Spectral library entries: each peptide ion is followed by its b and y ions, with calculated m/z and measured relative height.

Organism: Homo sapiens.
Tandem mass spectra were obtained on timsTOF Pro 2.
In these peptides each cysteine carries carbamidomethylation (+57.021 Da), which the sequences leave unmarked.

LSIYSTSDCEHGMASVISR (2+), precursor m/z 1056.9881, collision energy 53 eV
[314.207,86] "b3"
[375.235,67] "y3"
[477.271,100] "b4"
[561.336,39] "y5"
[632.373,36] "y6"
[665.350,51] "b6"
[820.435,63] "y8"
[957.493,68] "y9"
[1027.440,73] "b9"
[1293.542,32] "b11"
[1350.563,43] "b12"
[1361.594,45] "y12"
[1448.626,37] "y13"

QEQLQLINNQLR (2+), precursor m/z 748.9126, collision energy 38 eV
[258.108,23] "b2"
[288.203,25] "y2"
[386.167,54] "b3"
[499.251,65] "b4"
[530.305,25] "y4"
[627.310,19] "b5"
[644.347,100] "y5"
[740.394,32] "b6"
[757.432,71] "y6"
[853.478,29] "b7"
[870.516,46] "y7"
[998.574,28] "y8"
[1111.658,16] "y9"
[1239.717,36] "y10"

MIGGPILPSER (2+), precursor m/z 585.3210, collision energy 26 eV
[304.162,77] "y2"
[488.246,64] "y4"
[601.330,81] "y5"
[682.396,81] "b7"
[811.467,67] "y7"
[866.480,100] "b9"
[925.510,62] "y9"

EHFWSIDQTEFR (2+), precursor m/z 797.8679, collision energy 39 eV
[267.109,100] "b2"
[322.187,49] "y2"
[414.177,57] "b3"
[552.278,58] "y4"
[600.257,23] "b4"
[680.336,39] "y5"
[687.289,34] "b5"
[795.363,52] "y6"
[800.373,48] "b6"
[908.447,36] "y7"
[915.400,22] "b7"
[995.479,9] "y8"
[1181.559,39] "y9"
[1328.627,15] "y10"

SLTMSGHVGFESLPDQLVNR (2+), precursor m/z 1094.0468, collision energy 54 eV
[577.265,46] "b6"
[629.373,23] "y5"
[714.324,59] "b7"
[813.392,39] "b8"
[841.453,100] "y7"
[870.414,43] "b9"
[954.537,20] "y8"
[1041.569,16] "y9"
[1146.525,55] "b11"
[1170.611,44] "y10"
[1233.557,39] "b12"
[1346.641,30] "b13"
[1374.701,37] "y12"
[1473.770,61] "y13"

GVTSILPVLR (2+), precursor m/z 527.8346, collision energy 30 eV
[484.324,93] "y4"
[597.408,96] "y5"
[710.492,100] "y6"
[797.524,93] "y7"
[898.572,100] "y8"

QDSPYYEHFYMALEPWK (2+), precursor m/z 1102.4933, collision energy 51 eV
[331.125,83] "b3"
[430.245,100] "y3"
[591.241,59] "b5"
[672.372,71] "y5"
[874.449,31] "y7"
[883.347,54] "b7"
[1037.512,65] "y8"
[1184.581,32] "y9"
[1450.682,46] "y11"